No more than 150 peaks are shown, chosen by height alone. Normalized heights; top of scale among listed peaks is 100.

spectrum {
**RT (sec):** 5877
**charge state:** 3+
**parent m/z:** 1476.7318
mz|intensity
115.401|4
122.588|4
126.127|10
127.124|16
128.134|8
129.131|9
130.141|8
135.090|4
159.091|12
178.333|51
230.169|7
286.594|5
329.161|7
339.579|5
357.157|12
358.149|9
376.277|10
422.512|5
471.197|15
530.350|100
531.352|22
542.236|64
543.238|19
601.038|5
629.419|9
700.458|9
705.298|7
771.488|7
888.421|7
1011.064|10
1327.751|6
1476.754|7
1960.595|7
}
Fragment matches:
ion	m/z
reporter	126.127
reporter	127.124
reporter	128.134
reporter	129.131
reporter	130.141
imm(W)	159.091
intact tag	230.169
a3	329.161
b3	357.157
GWN internal	358.149
y1	376.277
b4	471.197
y3	530.350
y3 13C	531.352
b5	542.236
b5 13C	543.238
y4	629.419
y5	700.458
b6	705.298
y6	771.488
y11	1327.751
Best match: [Acetyl]-AGWNAYIDNLM[Oxidation]ADGTC[Carbamidomethyl]QDAAIVGYK[TMT6plex]DSPSVWAAVPGK[TMT6plex]
Conf.: 90%
Mods: acetylation on the N-terminus, oxidation on M11, carbamidomethylation on C16, a TMT 6/10/11-plex tag on K25 and a TMT 6/10/11-plex tag on K37; Precursor mass error: +2.9 ppm; Cleavages seen: 10 of 36; Protein's organism: Homo sapiens; Observed mass: 4427.174 Da; Order not fixed by the main ion series: A1-W3, I7-D26, S27-W31, P35-G36

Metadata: Organism: Homo sapiens. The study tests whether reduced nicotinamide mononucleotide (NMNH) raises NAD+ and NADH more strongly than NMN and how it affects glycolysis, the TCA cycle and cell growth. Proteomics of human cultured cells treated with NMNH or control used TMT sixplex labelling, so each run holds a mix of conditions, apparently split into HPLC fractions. The digest was prepared with trypsin. The peptide ions were fragmented by HCD; the mass spectrometer was Orbitrap Fusion Lumos.